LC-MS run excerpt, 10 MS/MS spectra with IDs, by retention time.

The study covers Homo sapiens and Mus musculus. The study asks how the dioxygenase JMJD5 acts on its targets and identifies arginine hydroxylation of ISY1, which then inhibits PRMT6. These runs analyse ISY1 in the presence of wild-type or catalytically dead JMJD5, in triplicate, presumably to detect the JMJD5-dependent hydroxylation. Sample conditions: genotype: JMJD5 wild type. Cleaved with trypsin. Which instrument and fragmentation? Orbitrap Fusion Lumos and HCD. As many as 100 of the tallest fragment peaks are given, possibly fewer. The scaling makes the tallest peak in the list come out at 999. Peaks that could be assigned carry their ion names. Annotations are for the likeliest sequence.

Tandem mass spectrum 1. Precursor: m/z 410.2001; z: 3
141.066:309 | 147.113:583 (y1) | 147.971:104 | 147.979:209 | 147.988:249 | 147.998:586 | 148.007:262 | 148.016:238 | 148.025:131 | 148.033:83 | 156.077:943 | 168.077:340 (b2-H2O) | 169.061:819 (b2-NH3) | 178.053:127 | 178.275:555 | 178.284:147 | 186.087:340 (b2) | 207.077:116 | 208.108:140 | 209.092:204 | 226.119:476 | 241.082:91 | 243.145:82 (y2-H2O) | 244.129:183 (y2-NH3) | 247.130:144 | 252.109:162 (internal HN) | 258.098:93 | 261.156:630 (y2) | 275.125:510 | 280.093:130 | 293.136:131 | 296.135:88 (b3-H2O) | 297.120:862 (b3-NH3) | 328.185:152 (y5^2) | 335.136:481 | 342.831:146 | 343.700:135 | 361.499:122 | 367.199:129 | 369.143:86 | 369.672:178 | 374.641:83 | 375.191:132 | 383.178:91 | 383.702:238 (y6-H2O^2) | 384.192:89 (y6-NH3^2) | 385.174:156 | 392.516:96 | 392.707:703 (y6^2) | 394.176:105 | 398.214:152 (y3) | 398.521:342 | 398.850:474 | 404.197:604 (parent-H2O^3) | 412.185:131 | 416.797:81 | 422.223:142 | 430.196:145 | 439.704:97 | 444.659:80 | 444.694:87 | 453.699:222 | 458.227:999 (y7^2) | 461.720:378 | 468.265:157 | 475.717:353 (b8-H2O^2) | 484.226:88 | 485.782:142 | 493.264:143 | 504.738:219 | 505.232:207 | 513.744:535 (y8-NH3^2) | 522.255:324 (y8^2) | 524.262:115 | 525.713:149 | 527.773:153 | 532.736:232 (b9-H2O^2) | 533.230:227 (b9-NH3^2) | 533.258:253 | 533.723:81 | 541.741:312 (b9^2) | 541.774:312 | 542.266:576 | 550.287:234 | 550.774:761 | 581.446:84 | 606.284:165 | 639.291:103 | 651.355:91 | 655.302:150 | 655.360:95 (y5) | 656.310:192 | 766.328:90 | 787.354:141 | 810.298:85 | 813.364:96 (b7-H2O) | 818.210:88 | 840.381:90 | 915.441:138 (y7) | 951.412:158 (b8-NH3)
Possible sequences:
  QGQMERTHNK: 99%
Formula: C48H81N19O17S
Error: +0.5 ppm
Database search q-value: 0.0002
Protein's organism: Homo sapiens
Neutral mass: 1227.578 Da

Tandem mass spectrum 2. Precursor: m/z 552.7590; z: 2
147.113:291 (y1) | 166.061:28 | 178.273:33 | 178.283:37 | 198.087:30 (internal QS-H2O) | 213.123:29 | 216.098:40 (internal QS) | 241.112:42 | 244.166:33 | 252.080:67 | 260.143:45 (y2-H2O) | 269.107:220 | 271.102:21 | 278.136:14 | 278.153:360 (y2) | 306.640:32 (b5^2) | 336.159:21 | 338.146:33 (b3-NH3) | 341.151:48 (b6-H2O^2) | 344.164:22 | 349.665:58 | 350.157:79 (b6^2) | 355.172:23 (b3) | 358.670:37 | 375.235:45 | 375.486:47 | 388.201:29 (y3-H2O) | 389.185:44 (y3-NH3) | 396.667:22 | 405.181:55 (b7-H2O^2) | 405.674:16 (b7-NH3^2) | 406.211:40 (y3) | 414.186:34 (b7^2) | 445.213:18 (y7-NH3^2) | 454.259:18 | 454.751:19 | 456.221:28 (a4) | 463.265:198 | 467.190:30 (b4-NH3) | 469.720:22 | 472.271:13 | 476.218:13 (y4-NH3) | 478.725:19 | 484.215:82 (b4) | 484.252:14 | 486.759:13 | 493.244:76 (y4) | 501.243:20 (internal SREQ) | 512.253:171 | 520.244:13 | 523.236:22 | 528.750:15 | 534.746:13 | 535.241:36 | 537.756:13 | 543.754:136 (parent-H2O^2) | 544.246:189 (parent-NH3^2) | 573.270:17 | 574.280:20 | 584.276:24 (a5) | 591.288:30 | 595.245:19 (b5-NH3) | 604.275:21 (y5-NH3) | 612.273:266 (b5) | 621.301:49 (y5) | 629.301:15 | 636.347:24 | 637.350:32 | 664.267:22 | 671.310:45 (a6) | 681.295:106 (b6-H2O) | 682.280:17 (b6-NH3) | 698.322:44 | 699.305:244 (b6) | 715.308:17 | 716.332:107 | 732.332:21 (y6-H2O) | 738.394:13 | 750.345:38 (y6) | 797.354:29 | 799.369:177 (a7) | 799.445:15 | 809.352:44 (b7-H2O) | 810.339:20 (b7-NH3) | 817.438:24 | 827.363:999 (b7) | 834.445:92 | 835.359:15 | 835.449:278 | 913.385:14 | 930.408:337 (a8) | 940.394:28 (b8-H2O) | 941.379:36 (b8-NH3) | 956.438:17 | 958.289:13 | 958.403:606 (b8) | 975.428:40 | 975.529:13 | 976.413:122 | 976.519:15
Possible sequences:
  [Gln->pyro-Glu]-QSREQSQMK: 99%
Formula: C43H73N15O17S
Error: +0.4 ppm
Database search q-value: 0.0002
Protein's organism: Homo sapiens
Neutral mass: 1103.503 Da

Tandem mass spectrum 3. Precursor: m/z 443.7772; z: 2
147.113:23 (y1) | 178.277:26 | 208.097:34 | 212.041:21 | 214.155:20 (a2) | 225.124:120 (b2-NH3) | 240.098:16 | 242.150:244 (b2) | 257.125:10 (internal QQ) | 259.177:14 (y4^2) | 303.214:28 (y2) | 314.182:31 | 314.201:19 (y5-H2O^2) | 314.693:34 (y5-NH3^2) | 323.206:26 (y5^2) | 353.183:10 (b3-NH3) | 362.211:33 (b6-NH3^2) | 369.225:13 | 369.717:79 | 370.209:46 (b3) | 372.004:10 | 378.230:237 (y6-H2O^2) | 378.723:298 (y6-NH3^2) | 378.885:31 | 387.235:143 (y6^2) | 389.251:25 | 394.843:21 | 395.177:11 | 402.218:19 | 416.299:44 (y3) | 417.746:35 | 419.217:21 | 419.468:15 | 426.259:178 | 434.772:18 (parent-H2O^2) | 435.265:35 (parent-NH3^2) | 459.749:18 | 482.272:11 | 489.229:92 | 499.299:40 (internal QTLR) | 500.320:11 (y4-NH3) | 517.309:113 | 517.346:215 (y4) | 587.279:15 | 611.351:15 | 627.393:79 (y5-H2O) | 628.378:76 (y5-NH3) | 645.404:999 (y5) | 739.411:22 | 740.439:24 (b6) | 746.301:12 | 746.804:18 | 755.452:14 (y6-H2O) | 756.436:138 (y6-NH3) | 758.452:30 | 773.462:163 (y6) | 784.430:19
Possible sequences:
  LQQTLRK: 99%
Formula: C38H71N13O11
Error: +0.3 ppm
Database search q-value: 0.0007
Neutral mass: 885.540 Da

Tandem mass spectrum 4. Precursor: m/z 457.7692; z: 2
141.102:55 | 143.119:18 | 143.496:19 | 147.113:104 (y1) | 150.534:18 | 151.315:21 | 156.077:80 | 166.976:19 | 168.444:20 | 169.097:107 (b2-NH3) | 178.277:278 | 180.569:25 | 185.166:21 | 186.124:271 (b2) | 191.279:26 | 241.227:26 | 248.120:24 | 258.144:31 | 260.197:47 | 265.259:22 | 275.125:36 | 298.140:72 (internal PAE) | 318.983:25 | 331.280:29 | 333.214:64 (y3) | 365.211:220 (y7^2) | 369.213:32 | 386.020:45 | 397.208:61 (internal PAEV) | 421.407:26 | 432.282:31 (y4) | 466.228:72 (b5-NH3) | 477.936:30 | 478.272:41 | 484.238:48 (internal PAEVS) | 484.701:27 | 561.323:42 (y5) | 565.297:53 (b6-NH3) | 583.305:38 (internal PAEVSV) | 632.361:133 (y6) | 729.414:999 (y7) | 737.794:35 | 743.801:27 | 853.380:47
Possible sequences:
  GKPAEVSVK: 99%
Formula: C40H71N11O13
Error: +0.6 ppm
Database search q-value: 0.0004
Protein's organism: Homo sapiens
Neutral mass: 913.524 Da

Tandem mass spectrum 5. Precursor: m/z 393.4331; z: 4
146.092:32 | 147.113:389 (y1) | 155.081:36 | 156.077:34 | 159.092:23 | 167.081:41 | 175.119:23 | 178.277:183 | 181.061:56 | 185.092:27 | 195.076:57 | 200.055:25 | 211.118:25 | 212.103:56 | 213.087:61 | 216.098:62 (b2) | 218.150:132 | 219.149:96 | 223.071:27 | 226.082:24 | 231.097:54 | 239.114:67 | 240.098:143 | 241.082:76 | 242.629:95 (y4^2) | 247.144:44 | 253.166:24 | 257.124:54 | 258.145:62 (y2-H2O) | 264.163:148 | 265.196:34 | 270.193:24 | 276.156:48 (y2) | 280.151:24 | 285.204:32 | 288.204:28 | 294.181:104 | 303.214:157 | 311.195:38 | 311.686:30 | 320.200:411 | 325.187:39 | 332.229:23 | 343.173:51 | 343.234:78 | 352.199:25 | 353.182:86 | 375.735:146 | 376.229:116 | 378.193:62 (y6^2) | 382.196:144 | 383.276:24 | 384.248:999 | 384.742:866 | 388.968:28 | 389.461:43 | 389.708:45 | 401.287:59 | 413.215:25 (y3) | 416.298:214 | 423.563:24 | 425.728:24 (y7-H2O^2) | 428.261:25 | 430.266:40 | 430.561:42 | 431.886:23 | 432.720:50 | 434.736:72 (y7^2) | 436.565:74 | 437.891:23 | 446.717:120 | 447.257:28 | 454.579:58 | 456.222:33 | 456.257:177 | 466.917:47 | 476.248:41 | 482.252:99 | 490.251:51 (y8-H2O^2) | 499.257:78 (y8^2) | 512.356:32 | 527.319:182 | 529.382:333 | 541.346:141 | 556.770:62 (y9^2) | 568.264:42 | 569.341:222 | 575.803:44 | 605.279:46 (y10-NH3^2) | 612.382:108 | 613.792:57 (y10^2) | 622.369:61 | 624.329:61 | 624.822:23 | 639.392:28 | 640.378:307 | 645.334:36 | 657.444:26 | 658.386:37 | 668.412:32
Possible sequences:
  SQENDELRDAHEK: 90%
Formula: C62H99N21O27
Error: +0.9 ppm
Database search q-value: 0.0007
Neutral mass: 1569.703 Da

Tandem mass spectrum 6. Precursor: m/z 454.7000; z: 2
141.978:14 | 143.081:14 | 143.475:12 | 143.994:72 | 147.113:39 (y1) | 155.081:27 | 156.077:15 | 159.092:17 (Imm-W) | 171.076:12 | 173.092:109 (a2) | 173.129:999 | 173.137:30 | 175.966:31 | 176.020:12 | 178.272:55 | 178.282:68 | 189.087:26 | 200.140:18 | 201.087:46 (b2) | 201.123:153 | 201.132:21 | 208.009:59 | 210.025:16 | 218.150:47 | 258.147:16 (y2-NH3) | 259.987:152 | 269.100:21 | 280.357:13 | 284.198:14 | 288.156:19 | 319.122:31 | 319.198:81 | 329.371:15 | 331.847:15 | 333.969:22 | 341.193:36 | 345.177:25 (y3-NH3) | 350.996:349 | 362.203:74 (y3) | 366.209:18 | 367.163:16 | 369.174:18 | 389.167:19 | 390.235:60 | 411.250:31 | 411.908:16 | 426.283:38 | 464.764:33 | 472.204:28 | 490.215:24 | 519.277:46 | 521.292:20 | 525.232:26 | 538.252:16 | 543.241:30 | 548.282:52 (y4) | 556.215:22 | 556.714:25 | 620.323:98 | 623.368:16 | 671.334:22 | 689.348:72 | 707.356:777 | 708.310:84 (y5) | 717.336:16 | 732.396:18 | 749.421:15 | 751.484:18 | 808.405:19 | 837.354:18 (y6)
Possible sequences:
  AEC[Carbamidomethyl]WSQK: 90%
Formula: C38H57N11O13S
Error: -0.4 ppm
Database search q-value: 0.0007
Protein's organism: Homo sapiens
Neutral mass: 907.385 Da

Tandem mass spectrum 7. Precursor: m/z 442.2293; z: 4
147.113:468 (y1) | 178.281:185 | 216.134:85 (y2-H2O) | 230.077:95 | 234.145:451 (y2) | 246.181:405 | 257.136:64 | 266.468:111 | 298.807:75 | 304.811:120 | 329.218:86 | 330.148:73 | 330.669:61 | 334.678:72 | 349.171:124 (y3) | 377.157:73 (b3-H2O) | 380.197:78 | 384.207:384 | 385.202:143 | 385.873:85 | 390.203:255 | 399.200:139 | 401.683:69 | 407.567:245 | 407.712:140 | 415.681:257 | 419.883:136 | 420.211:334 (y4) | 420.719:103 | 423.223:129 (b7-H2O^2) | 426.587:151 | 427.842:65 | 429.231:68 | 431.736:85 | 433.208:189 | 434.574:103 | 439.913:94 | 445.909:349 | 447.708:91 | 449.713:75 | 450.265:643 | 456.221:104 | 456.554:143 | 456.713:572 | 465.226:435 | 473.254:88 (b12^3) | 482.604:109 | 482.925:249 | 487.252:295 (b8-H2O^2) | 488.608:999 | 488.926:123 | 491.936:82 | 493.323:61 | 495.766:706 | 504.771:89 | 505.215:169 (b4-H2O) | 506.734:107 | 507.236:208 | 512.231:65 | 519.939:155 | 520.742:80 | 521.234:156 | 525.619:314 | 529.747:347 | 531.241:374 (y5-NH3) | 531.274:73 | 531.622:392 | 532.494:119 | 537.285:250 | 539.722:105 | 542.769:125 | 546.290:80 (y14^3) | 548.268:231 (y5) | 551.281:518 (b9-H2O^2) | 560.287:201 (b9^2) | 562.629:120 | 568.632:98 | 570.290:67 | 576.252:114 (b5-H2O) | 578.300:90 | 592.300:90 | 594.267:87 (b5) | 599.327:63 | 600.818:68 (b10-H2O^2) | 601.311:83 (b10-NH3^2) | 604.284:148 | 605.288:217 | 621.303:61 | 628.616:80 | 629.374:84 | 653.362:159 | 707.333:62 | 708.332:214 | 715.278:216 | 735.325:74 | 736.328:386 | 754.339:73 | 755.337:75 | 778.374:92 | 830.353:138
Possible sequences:
  EQHQALRQQVQADSK: 99%
Formula: C72H120N26O26
Error: +0.8 ppm
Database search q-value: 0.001
Protein's organism: Homo sapiens
Neutral mass: 1764.888 Da

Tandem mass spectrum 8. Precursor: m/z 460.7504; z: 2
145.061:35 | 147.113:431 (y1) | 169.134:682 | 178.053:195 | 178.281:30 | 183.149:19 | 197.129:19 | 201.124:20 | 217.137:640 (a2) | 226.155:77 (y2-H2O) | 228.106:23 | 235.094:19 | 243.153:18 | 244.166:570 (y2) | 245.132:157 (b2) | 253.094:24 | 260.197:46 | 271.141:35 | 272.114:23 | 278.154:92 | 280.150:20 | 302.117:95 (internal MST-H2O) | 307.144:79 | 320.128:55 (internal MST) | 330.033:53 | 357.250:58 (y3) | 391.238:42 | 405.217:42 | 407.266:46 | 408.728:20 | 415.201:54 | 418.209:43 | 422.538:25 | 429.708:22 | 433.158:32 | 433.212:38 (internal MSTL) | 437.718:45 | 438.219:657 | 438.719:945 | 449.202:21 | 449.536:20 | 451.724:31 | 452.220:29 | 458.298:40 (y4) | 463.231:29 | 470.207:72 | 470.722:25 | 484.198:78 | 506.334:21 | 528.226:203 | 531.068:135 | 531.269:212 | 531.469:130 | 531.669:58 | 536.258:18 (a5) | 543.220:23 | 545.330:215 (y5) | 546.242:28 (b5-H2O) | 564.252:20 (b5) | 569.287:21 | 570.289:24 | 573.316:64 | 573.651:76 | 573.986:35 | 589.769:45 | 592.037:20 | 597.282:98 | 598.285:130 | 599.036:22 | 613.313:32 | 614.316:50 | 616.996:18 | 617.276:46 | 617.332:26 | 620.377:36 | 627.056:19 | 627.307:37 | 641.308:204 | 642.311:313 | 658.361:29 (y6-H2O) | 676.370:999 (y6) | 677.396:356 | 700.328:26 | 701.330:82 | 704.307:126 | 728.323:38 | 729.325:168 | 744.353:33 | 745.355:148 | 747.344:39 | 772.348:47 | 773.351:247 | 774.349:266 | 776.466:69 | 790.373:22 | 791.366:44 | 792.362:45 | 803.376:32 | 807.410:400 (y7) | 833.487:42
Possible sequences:
  LMMSTLPK: 99%
Formula: C40H73N9O11S2
Error: -0.9 ppm
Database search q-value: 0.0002
Protein's organism: Homo sapiens
Neutral mass: 919.486 Da
Apparently also in the isolation window: SGVGNVFIK/2 at m/z 460.76, with b2 145.061, y2 260.197, y3 407.266, y4 506.334, y5 620.377, y6 677.396, y7 776.466, y8 833.487

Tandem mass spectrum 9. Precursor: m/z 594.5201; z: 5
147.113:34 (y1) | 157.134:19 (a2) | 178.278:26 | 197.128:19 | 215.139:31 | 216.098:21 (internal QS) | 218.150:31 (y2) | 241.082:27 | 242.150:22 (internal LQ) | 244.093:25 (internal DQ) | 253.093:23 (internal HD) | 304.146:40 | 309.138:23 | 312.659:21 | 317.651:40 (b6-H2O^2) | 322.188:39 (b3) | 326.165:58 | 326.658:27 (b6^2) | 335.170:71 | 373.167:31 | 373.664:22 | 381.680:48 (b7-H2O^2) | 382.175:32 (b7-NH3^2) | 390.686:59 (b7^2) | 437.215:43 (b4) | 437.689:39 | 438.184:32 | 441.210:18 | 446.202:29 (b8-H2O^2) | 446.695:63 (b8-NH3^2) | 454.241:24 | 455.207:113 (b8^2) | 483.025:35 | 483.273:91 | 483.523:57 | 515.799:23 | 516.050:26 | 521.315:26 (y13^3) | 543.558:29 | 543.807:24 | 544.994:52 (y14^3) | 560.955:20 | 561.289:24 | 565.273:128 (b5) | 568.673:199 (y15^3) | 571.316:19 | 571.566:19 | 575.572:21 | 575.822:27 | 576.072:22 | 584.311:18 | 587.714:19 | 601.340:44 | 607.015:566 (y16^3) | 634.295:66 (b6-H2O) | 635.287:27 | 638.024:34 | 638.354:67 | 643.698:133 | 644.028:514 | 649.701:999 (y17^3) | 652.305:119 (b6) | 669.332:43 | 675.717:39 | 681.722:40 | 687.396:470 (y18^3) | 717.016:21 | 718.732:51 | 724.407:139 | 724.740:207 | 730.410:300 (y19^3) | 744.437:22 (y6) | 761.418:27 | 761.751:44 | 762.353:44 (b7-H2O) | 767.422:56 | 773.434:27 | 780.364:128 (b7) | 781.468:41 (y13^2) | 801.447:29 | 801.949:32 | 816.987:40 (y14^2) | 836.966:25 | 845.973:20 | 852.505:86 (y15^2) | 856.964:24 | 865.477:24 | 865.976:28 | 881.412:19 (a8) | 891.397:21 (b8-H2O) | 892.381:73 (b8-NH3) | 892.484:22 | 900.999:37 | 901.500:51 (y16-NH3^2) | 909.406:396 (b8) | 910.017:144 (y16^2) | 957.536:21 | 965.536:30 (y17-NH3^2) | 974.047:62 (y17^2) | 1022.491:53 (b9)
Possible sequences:
  ALHDQSQELQDAAGHRQLLLRELQAK: 99%
Formula: C126H210N42O41
Error: +0.1 ppm
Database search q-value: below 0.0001
Protein's organism: Homo sapiens
Neutral mass: 2967.564 Da

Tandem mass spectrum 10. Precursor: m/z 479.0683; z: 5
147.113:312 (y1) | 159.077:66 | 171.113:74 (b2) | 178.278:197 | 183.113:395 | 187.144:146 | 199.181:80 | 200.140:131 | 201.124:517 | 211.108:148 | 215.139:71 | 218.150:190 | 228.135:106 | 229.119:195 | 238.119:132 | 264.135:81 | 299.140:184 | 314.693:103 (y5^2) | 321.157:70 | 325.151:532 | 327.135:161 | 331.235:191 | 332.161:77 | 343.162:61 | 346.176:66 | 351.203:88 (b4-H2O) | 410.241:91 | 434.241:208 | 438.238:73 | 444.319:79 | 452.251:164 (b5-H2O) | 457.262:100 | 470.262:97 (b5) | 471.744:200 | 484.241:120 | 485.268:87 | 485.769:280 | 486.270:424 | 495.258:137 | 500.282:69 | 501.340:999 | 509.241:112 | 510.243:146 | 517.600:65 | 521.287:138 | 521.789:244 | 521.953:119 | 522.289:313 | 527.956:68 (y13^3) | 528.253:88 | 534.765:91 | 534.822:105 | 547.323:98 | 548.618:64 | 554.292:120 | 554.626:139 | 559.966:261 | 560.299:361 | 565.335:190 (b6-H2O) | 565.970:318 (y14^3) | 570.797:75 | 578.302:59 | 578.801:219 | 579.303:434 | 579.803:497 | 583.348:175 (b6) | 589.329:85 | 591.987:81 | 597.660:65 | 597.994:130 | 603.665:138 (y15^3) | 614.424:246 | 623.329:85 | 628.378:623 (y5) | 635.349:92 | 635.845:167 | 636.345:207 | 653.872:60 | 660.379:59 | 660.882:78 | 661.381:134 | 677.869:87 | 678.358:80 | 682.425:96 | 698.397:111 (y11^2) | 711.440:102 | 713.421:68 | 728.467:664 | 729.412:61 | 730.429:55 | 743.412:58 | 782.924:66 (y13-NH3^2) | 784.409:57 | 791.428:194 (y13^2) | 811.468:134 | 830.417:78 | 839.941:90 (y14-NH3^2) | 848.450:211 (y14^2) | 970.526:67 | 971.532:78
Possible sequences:
  LGPTTLLNGELRPYHTPLRDK: 90%
Formula: C107H175N31O31
Error: -0.8 ppm
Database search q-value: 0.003
Protein's organism: Homo sapiens
Neutral mass: 2390.305 Da